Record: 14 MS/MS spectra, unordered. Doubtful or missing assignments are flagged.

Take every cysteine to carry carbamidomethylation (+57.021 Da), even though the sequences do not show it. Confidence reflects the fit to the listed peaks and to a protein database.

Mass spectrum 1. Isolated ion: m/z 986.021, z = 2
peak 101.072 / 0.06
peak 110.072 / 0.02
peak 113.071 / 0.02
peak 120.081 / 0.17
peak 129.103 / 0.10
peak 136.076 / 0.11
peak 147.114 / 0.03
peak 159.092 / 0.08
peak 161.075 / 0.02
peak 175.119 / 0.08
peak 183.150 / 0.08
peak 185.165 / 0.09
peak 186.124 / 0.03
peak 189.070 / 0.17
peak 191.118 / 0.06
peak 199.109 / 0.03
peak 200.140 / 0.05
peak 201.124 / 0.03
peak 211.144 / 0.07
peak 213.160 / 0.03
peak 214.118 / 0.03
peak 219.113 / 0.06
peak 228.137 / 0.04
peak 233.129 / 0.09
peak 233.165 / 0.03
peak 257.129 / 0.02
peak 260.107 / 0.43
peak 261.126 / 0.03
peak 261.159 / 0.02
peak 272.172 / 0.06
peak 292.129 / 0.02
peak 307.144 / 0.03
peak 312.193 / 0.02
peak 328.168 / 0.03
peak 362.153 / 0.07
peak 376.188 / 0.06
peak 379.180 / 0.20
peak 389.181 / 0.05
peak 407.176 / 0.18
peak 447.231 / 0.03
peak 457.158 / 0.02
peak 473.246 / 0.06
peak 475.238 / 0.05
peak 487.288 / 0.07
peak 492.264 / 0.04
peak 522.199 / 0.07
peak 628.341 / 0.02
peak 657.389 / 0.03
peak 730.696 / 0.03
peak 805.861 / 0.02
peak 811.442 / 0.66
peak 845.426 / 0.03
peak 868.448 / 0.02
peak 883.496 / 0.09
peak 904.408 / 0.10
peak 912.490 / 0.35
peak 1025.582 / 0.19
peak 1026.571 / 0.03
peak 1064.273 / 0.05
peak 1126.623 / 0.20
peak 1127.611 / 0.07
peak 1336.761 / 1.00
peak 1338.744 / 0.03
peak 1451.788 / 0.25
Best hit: GMAFIDPITLTPQLSNPR (confidence 99%)
Explained peaks: 1336.761 (y12) | 811.442 (y7) | 260.107 (b3) | 912.490 (y8) | 1451.788 (y13) | 1126.623 (y10) | 379.180 (a4) | 1025.582 (y9) | 407.176 (b4) | 120.081 (imm. F) | 189.070 (b2) | 183.150 (int(PI-28)) | 175.119 (y1) | 211.144 (int(PI)) | 191.118 (int(AF-28)) | 219.113 (int(AF)) | 473.246 (y4) | 272.172 (y2) | 101.072 (imm. Q) | 376.188 (int(FID)) | 233.165 (int(FI-28)) | 201.124 (int(LS)) | 845.426 (b8) | 199.109 (int(TP)) | 312.193 (int(PIT)) | 261.159 (int(FI)) | 161.075 (a2)

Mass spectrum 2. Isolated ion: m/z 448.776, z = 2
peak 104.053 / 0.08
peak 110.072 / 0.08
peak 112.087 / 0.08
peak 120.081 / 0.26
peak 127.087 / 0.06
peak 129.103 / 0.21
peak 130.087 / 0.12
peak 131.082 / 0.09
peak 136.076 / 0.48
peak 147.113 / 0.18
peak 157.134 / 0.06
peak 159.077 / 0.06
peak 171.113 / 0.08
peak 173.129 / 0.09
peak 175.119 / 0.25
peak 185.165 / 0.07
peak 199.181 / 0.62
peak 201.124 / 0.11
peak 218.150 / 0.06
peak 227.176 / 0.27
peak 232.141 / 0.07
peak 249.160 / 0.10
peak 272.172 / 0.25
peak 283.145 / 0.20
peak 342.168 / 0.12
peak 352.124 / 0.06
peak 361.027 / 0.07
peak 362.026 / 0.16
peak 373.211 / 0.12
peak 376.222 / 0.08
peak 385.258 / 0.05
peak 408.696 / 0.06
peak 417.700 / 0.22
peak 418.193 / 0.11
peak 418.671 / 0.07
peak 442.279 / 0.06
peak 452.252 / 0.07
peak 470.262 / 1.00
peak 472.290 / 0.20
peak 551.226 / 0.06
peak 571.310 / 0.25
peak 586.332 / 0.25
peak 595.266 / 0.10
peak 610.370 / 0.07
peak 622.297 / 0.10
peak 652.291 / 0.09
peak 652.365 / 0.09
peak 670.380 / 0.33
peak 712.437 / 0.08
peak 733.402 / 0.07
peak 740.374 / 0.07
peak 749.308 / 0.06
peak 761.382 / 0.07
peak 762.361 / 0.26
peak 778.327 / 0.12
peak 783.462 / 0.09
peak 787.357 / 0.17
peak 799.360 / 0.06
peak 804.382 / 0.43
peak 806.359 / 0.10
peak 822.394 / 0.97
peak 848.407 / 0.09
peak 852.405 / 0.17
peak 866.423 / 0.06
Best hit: LLVTPPEK (confidence 99%)
Explained peaks: 470.262 (y4) | 199.181 (a2) | 670.380 (y6) | 227.176 (b2) | 571.310 (y5) | 129.103 (y1-18) | 147.113 (y1) | 130.087 (y1-17) | 373.211 (y3) | 652.365 (y6-18) | 783.462 (y7) | 452.252 (y4-18)

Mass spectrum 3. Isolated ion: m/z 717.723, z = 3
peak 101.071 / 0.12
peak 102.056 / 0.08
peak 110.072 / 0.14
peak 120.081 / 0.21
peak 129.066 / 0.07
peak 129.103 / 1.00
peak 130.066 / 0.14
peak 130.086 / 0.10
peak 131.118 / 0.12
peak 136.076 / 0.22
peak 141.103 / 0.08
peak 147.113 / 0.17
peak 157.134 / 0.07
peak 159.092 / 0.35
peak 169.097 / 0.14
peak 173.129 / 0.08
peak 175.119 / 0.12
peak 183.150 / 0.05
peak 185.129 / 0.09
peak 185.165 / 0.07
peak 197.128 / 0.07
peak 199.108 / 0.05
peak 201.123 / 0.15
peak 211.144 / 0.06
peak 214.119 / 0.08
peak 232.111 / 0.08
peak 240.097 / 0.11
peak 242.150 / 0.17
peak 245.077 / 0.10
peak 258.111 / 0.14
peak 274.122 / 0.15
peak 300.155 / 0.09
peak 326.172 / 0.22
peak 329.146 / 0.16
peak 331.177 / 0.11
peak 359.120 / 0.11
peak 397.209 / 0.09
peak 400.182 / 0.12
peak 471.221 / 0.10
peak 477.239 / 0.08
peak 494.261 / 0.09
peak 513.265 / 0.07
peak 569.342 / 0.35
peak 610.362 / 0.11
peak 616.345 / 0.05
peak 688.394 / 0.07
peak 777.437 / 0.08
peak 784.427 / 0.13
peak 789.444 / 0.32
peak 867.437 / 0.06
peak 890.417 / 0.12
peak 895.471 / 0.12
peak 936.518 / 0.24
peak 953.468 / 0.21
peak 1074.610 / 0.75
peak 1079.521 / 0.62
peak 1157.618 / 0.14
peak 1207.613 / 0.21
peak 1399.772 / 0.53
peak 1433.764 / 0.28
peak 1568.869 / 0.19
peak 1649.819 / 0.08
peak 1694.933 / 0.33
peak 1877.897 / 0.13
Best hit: IADAAAAPAPLDPSIAHPPISR (confidence 90%)
Explained peaks: 1074.610 (y10) | 1399.772 (y13) | 569.342 (y5) | 936.518 (b20-18^2+) | 326.172 (int(PLD)) | 329.146 (int(ADAA)) | 258.111 (int(ADA)) | 110.072 (imm. H) | 784.427 (y15^2+) | 175.119 (y1) | 300.155 (b3) | 185.129 (b2) | 494.261 (int(PAPLD)) | 397.209 (int(APLD)) | 777.437 (y7) | 214.119 (int(AAA)) | 513.265 (b6) | 157.134 (a2) | 688.394 (y6-18)

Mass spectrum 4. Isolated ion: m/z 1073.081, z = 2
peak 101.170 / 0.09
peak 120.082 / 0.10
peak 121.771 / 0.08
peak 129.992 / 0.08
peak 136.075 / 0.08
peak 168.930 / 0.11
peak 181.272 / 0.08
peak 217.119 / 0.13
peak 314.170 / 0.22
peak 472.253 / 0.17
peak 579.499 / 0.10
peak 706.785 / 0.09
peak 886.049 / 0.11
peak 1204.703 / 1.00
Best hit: IAEEGAQLETLSKATTRAQK (confidence 60%)
Explained peaks: 1204.703 (y11) | 314.170 (b3)

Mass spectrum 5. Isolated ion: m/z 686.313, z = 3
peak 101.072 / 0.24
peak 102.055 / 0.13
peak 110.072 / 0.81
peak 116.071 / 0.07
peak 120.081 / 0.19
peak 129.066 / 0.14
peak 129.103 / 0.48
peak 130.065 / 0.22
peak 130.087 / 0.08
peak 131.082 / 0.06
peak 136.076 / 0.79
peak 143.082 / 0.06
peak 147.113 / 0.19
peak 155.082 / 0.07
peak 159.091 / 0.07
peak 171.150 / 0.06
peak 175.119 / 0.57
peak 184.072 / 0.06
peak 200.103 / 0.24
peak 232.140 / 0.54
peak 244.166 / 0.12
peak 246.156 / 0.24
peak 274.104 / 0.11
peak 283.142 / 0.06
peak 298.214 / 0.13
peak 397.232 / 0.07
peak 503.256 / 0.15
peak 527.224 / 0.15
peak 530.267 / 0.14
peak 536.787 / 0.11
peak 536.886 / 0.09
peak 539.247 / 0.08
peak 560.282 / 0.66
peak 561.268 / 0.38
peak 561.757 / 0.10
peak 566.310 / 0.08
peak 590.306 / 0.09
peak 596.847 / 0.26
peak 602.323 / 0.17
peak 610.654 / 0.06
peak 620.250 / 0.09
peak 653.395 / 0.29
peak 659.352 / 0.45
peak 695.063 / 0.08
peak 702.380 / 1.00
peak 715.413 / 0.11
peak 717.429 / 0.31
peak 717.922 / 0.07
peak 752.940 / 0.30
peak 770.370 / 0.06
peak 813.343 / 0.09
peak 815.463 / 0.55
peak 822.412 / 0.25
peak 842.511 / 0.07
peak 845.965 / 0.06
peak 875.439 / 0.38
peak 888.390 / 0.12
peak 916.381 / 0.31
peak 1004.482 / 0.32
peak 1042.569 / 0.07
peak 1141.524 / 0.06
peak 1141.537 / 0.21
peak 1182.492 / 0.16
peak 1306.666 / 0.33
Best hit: RPEEGMSEHECIENLAR (confidence 90%)
Explained peaks: 110.072 (imm. H) | 175.119 (y1) | 875.439 (y7) | 1004.482 (y8) | 916.381 (b8) | 246.156 (y2) | 1141.537 (y9) | 602.323 (y5) | 1182.492 (b10) | 527.224 (b9^2+) | 102.055 (imm. E) | 888.390 (a8) | 715.413 (y6)

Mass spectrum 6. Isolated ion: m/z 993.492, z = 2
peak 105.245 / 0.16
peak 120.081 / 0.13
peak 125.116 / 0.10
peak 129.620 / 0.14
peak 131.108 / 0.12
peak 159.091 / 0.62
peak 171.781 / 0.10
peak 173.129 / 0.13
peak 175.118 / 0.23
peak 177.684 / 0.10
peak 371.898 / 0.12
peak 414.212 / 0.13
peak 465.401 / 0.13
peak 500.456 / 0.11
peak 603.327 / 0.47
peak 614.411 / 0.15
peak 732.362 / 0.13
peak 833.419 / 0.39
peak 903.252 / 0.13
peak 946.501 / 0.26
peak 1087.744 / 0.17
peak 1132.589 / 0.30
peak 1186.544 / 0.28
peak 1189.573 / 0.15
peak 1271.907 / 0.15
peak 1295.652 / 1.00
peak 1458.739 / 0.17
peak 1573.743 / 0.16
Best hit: VGAWNYYSVITEPMSLR (confidence 99%)
Explained peaks: 1295.652 (y11) | 159.091 (imm. W) | 603.327 (y5) | 833.419 (y7) | 1132.589 (y10) | 946.501 (y8) | 175.118 (y1) | 1458.739 (y12) | 414.212 (b4) | 732.362 (y6)

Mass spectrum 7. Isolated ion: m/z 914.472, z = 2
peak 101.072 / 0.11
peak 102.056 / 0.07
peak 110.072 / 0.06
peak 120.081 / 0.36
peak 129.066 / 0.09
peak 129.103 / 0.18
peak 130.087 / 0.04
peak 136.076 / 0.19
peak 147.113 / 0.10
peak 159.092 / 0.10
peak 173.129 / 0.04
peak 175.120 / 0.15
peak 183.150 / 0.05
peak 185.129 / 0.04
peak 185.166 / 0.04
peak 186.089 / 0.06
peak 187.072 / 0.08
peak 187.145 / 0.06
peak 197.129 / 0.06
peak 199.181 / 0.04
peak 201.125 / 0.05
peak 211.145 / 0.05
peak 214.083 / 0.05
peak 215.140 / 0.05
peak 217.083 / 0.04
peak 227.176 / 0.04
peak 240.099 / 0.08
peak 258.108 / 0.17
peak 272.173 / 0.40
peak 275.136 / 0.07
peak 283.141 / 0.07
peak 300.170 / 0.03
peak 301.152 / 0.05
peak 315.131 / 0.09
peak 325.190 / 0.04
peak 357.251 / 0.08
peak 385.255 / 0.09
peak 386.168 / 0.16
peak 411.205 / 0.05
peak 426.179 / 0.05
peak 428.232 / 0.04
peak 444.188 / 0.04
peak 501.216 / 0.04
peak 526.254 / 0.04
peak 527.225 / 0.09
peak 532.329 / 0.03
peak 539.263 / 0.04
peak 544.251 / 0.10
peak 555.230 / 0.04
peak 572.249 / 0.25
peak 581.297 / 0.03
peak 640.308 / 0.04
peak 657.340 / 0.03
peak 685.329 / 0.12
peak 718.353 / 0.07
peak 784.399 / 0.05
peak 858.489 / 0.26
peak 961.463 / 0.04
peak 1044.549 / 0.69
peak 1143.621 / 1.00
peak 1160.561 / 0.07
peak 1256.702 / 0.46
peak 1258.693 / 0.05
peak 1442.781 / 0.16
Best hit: AGEQWIVEGPQTFIPR (confidence 99%)
Explained peaks: 1143.621 (y10) | 1044.549 (y9) | 1256.702 (y11) | 272.173 (y2) | 120.081 (imm. F) | 858.489 (y7) | 572.249 (b5) | 258.108 (b3) | 1442.781 (y12) | 386.168 (b4) | 175.120 (y1) | 685.329 (b6) | 101.072 (a2) | 159.092 (imm. W) | 544.251 (a5) | 315.131 (int(GEQ)) | 129.066 (b2) | 385.255 (y3) | 240.099 (b3-18) | 187.072 (int(GE)) | 102.056 (imm. E) | 283.141 (int(GPQ)) | 426.179 (int(EQW-18)) | 211.145 (int(IP)) | 784.399 (b7) | 183.150 (int(IP-28)) | 555.230 (b5-17) | 428.232 (int(QWI)) | 444.188 (int(EQW)) | 300.170 (int(WI)) | 532.329 (y4) | 657.340 (a6)

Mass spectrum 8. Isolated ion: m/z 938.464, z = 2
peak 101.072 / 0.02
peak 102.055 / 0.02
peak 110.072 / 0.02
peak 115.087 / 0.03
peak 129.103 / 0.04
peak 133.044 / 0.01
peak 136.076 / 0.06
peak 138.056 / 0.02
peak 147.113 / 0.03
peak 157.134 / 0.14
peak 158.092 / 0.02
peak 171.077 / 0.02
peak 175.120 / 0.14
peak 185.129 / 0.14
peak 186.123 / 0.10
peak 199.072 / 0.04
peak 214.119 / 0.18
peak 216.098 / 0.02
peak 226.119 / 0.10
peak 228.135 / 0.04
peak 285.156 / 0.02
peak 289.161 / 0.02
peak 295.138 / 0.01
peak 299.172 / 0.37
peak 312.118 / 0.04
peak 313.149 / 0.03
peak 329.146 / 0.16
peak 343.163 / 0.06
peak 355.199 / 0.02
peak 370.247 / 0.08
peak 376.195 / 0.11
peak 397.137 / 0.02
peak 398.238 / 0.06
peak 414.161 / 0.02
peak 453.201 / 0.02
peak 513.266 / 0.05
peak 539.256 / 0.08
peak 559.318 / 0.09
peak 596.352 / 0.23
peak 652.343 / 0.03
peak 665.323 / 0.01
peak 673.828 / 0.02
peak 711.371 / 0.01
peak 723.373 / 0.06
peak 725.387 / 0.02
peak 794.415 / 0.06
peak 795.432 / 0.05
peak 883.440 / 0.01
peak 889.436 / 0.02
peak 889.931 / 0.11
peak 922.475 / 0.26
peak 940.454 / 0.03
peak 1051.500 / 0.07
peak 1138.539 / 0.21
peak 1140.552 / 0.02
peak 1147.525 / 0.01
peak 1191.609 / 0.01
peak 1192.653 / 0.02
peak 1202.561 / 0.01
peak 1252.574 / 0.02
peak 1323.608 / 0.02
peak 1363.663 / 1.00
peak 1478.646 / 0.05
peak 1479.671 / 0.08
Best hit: AINVDPQSEGAAALYSNR (confidence 99%)
Explained peaks: 1363.663 (y13) | 299.172 (b3) | 922.475 (y9) | 1138.539 (y11) | 214.119 (int(NV)) | 329.146 (int(NVD)) | 185.129 (b2) | 157.134 (a2) | 175.120 (y1) | 376.195 (y3) | 226.119 (int(PQ)) | 186.123 (int(NV-28)) | 539.256 (y4) | 370.247 (a4) | 1051.500 (y10) | 723.373 (y6) | 794.415 (y7) | 398.238 (b4) | 136.076 (imm. Y) | 513.266 (b5) | 228.135 (int(IN)) | 652.343 (y5) | 313.149 (int(PQS)) | 289.161 (y2) | 101.072 (imm. Q) | 216.098 (int(QS)) | 102.055 (imm. E) | 673.828 (y13-17^2+) | 158.092 (y1-17) | 295.138 (int(PQS-18))

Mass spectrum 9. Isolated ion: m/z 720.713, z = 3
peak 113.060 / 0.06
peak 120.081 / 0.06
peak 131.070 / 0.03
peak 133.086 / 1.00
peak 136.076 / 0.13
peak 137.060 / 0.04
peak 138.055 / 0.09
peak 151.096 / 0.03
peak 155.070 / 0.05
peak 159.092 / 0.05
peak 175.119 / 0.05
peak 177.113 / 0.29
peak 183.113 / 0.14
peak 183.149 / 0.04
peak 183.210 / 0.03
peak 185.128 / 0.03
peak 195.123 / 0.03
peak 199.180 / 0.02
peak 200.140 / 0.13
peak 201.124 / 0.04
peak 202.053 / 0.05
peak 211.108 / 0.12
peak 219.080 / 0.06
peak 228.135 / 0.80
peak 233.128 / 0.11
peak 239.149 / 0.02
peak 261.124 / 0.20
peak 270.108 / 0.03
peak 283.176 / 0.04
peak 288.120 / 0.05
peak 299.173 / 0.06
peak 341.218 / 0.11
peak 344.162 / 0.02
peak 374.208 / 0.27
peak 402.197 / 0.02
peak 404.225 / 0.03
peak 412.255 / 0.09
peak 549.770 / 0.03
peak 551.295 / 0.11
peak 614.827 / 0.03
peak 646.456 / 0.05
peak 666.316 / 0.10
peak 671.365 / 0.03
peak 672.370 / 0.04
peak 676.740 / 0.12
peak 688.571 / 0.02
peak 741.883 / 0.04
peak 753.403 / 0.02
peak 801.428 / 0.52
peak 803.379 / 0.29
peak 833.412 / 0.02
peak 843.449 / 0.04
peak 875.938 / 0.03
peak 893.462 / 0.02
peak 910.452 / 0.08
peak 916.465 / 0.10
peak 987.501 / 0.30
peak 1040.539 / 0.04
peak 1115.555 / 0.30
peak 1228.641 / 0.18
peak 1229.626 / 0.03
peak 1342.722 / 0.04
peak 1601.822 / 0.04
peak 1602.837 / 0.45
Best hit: INIAM[+15.9949]PYLIQAIHDFTQR (confidence 99%)
Explained peaks: 228.135 (b2) | 801.428 (y13^2+) | 987.501 (y8) | 1115.555 (y9) | 803.379 (y6) | 374.208 (int(PYL)) | 261.124 (int(PY)) | 1228.641 (y10) | 136.076 (imm. Y) | 200.140 (a2) | 211.108 (b2-17) | 551.295 (y4) | 341.218 (b3) | 233.128 (int(PY-28)) | 916.465 (y7) | 666.316 (y5) | 412.255 (b4) | 910.452 (y15^2+) | 120.081 (imm. F) | 299.173 (int(NIA)) | 219.080 (int(AM[+15.9949])) | 175.119 (y1) | 1601.822 (y13) | 614.827 (y10^2+) | 404.225 (y3) | 185.128 (int(IA)) | 549.770 (y9-17^2+) | 671.365 (y11^2+) | 402.197 (y6^2+)

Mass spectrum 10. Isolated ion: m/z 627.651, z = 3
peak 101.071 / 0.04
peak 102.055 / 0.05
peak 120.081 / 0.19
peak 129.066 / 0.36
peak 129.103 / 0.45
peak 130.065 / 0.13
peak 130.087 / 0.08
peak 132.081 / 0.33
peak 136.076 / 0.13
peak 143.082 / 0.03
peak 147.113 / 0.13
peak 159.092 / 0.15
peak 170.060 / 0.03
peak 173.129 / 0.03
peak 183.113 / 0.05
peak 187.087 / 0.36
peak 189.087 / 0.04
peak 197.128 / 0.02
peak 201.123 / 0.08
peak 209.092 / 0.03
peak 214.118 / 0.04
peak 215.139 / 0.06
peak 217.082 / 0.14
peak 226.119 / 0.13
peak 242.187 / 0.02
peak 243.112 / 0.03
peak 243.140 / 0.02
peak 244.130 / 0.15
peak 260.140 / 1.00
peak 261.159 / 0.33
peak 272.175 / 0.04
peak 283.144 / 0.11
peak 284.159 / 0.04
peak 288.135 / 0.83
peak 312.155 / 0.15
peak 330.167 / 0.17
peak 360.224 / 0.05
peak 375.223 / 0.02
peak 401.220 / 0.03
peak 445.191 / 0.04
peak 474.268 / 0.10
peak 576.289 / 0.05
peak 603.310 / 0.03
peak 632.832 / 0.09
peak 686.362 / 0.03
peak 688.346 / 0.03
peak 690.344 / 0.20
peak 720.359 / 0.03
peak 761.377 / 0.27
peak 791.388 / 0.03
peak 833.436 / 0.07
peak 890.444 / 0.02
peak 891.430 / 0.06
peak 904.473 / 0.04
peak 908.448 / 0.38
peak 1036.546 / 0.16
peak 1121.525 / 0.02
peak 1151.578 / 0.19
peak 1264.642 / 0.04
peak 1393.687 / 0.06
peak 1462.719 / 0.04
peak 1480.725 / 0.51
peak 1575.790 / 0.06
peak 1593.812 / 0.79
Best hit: TWLSEIDKFASENVNK (confidence 99%)
Explained peaks: 260.140 (a2) | 288.135 (b2) | 1593.812 (y14) | 1480.725 (y13) | 129.103 (y1-18) | 908.448 (y8) | 261.159 (y2) | 761.377 (y7) | 690.344 (y6) | 1151.578 (y10) | 120.081 (imm. F) | 330.167 (int(LSE)) | 1036.546 (y9) | 159.092 (imm. W) | 244.130 (y2-17) | 312.155 (int(LSE-18)) | 217.082 (int(SE)) | 147.113 (y1) | 474.268 (y4) | 632.832 (y11^2+) | 130.087 (y1-17) | 201.123 (int(LS)) | 1393.687 (y12) | 1575.790 (y14-18) | 891.430 (y8-17) | 183.113 (int(LS-18)) | 576.289 (y10^2+) | 102.055 (imm. E) | 360.224 (y3) | 189.087 (int(SE-28)) | 445.191 (int(SEID)) | 1264.642 (y11) | 1462.719 (y13-18) | 214.118 (int(NV)) | 401.220 (b3) | 173.129 (int(LS-28)) | 688.346 (y12-18^2+) | 603.310 (y5) | 890.444 (y15^2+)

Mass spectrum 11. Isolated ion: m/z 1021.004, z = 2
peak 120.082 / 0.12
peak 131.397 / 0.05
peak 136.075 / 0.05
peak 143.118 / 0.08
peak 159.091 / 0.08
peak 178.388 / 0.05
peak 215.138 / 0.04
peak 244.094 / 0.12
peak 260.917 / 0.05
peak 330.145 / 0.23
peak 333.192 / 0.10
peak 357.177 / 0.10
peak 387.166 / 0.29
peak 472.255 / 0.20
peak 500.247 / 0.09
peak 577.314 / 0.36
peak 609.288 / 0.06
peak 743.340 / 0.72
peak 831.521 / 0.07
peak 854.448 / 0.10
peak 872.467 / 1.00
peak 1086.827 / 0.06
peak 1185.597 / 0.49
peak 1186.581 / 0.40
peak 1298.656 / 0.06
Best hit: [-17.0265]-QAFGINELPSEPPTPFWK (confidence 90%)
Explained peaks: 872.467 (y7) | 743.340 (b7) | 1185.597 (y10) | 577.314 (y4) | 387.166 (b4) | 330.145 (b3) | 472.255 (a5) | 244.094 (int(NE)) | 120.082 (imm. F) | 357.177 (int(INE)) | 333.192 (y2) | 854.448 (y7-18) | 500.247 (b5) | 159.091 (imm. W) | 609.288 (int(PSEPPT))

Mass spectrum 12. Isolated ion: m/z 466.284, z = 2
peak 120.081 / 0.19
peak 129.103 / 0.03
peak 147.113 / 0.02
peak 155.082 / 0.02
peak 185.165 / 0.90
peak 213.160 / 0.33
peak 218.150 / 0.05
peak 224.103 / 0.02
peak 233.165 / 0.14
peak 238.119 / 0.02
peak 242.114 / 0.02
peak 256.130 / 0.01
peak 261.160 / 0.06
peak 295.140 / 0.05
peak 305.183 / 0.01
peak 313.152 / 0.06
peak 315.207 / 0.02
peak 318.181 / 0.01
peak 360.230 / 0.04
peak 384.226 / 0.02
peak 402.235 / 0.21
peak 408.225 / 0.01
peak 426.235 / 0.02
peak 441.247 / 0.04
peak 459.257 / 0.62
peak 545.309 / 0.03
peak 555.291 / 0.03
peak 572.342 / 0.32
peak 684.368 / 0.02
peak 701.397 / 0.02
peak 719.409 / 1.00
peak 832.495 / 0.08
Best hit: VIFLGPSAK (confidence 99%)
Explained peaks: 719.409 (y7) | 185.165 (a2) | 459.257 (y5) | 213.160 (b2) | 572.342 (y6) | 402.235 (y4) | 120.081 (imm. F) | 233.165 (int(IF-28)) | 832.495 (y8) | 261.160 (int(IF)) | 313.152 (int(GPSA)) | 218.150 (y2) | 360.230 (b3) | 441.247 (y5-18) | 129.103 (y1-18) | 224.103 (int(GPS-18)) | 242.114 (int(GPS)) | 147.113 (y1) | 701.397 (y7-18) | 384.226 (y4-18) | 155.082 (int(GP)) | 238.119 (int(PSA-18)) | 256.130 (int(PSA)) | 305.183 (y3) | 318.181 (int(FLG))

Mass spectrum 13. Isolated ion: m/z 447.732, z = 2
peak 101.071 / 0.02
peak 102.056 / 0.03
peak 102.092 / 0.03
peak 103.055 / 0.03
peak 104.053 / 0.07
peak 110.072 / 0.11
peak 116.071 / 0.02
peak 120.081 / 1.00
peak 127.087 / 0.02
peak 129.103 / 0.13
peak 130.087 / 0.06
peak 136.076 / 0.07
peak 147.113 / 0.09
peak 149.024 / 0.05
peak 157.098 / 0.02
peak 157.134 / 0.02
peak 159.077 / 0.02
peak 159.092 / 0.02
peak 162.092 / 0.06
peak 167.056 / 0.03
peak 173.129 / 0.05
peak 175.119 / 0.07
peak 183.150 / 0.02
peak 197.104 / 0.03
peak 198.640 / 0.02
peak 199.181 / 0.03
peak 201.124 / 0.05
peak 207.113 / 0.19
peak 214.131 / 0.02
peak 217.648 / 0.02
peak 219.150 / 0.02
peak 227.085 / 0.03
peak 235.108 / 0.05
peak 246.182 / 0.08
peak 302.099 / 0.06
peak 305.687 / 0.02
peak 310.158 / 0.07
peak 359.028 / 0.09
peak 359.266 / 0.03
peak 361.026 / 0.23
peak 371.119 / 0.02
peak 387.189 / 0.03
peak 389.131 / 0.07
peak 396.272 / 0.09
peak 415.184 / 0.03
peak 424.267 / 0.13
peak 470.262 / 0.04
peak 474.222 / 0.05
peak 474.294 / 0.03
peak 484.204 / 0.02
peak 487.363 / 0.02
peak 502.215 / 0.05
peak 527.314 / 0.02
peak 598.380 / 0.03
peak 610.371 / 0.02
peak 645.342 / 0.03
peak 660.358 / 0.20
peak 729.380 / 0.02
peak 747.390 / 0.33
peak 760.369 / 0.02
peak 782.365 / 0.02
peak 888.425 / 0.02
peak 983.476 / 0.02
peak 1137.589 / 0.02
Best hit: FSGEDIVK (confidence 99%)
Explained peaks: 120.081 (imm. F) | 747.390 (y7) | 660.358 (y6) | 207.113 (a2) | 129.103 (y1-18) | 147.113 (y1) | 246.182 (y2) | 389.131 (int(SGED)) | 130.087 (y1-17) | 302.099 (int(GED)) | 235.108 (b2) | 415.184 (int(GEDI)) | 474.294 (y4) | 359.266 (y3) | 102.056 (imm. E) | 729.380 (y7-18)

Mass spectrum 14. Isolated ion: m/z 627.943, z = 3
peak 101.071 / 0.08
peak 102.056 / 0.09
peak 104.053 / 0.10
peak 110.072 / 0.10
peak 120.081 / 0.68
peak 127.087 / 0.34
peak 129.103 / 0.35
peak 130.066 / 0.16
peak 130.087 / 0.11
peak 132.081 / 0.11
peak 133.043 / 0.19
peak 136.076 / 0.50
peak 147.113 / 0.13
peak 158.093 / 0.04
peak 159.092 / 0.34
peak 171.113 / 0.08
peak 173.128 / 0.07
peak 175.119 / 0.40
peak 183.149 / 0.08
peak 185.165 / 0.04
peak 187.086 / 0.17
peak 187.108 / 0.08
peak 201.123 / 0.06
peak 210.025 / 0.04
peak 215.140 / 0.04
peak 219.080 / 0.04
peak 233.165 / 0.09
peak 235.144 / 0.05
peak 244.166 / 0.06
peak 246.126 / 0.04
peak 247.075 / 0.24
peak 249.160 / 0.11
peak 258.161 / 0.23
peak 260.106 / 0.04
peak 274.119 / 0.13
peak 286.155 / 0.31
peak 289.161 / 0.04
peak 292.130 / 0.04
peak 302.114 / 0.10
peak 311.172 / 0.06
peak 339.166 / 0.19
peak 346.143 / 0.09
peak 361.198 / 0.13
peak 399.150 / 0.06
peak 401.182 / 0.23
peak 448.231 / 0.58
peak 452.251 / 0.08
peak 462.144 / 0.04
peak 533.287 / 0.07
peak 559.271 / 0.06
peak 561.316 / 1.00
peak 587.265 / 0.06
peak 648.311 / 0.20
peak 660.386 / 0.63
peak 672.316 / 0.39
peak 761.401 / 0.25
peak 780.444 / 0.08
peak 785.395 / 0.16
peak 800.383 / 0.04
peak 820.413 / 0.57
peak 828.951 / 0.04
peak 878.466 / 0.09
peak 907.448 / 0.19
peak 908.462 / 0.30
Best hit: VWDWCNNSCVLSWR (confidence 99%)
Explained peaks: 561.316 (y4) | 660.386 (y5) | 448.231 (y3) | 820.413 (y6) | 175.119 (y1) | 159.092 (imm. W) | 286.155 (b2) | 258.161 (a2) | 401.182 (b3) | 133.043 (imm. C(cam)) | 907.448 (y7) | 361.198 (y2) | 274.119 (int(SW)) | 302.114 (int(WD)) | 173.128 (int(LS-28)) | 201.123 (int(LS)) | 559.271 (a4) | 587.265 (b4) | 158.093 (y1-17) | 462.144 (int(DWC)) | 260.106 (int(CV)) | 246.126 (int(SW-28))

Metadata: Taxon: Trypanosoma brucei. Enzyme: trypsin. Instrument: Q Exactive. Note that fragments of known charge are reported as if singly charged.